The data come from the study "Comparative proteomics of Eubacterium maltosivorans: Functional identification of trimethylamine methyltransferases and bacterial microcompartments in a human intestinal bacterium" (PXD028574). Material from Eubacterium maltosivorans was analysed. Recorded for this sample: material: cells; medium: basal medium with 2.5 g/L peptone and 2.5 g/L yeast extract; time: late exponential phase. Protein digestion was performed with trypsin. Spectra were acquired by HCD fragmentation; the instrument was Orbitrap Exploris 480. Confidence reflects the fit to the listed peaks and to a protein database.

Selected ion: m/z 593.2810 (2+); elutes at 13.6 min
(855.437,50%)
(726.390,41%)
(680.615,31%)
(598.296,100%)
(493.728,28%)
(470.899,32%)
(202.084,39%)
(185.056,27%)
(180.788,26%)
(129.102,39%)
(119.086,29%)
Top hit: SNEEKFFER
Assignment confidence: 0.99
Runners-up: -
Mods: none | Calculated monoisotopic mass: 1184.5462 Da | Intensity explained: 58% | Bonds covered: 4 of 8 | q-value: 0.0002 | From protein: Guanylate kinase (gmk, A0A4P9C6J6) | Location: 2-10 | Order not fixed by the main ion series: S1-N2, F6-R9
Assigned peaks:
ion	m/z
b2-NH3	185.06
b2	202.08
y4	598.30
y5	726.39
y6	855.44